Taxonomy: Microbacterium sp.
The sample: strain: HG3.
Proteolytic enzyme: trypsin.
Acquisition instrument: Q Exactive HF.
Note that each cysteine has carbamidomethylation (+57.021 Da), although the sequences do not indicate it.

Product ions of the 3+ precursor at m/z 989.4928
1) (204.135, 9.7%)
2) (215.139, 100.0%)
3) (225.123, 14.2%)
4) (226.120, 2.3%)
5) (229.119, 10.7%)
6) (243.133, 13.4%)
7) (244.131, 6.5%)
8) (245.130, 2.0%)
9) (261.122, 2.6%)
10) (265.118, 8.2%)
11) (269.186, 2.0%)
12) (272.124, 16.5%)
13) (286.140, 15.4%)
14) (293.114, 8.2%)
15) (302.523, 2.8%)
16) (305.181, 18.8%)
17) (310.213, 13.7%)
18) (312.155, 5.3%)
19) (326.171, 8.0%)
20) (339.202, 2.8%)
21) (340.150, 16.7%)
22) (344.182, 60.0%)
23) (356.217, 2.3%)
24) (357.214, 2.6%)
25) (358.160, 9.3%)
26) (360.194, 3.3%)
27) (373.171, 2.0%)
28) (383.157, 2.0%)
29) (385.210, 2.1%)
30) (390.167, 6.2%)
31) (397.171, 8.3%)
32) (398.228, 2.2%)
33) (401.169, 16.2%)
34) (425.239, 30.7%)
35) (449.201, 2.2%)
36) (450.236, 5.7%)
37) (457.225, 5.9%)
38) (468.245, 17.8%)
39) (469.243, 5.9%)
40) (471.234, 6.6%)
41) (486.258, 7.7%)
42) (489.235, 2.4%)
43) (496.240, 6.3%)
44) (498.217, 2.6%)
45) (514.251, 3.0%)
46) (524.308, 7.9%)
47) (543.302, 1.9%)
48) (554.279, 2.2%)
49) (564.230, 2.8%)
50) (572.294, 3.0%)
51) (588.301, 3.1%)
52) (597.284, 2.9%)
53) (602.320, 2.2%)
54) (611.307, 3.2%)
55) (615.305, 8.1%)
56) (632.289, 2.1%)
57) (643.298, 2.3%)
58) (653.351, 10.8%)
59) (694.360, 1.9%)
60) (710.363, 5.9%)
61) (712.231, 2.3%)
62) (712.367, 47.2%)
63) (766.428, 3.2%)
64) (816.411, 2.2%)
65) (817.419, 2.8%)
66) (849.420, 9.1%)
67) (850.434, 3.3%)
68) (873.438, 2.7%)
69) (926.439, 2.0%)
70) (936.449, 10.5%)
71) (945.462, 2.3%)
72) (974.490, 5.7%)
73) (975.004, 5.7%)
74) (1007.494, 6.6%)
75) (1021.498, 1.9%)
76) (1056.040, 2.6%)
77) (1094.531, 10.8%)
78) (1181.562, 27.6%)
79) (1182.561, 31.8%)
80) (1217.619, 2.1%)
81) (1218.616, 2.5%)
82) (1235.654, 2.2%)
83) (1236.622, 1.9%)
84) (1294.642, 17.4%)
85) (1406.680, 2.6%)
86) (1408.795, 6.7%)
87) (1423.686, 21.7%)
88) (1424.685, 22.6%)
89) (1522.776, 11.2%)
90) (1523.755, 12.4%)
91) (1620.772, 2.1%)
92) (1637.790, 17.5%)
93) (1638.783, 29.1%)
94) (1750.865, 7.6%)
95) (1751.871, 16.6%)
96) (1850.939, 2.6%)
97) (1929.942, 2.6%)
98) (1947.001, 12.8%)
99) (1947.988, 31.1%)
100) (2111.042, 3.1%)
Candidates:
- TIELDGVEYPVIDVEISSASHPFYTGK (99%)
Modifications: none | Molecular formula: C135H204N30O45 | Precursor error: -1.0 ppm | Matched intensity: 75% | Bonds covered: 17 of 26
Marked peaks: y2+ +GK = 204.135; y3+ +T = 305.181; y4+ +Y = 468.245; y6+ +PF = 712.367; y7+ +H = 849.420; y8+ +S = 936.449; y9+ +A = 1007.494; y10+ +S = 1094.531; y11+ +S = 1181.562; y12+ +I = 1294.642; y13+ +E = 1423.686; y15+ +DV = 1637.790; y16+ +I = 1750.865; y18+ +PV = 1947.001; b2+ +TI = 215.139; b3+ +E = 344.182; b5+ +LD = 572.294; y4-H2O+ = 450.236; y6-H2O+ = 694.360; y18-NH3+ = 1929.942; b3-H2O+ = 326.171; b5-H2O+ = 554.279; b6-H2O+ = 611.307; int. IE-H2O = 225.123; int. LD = 229.119; int. IE = 243.133; int. PF = 245.130; int. YP = 261.122; int. YT = 265.118; int. DGV = 272.124; int. LDG = 286.140; int. EY = 293.114; int. PVI = 310.213; int. ELD-H2O = 340.150; int. IEL = 356.217; int. ELD = 358.160; int. YPV = 360.194; int. LDGV = 385.210; int. EYP = 390.167; int. DGVE = 401.169; int. PVID = 425.239; int. GVEY = 449.201; int. VEYP = 489.235; int. PVIDV = 524.308; int. PVIDVE = 653.351; y11+ isotope = 1182.561; y13+ isotope = 1424.685; y15+ isotope = 1638.783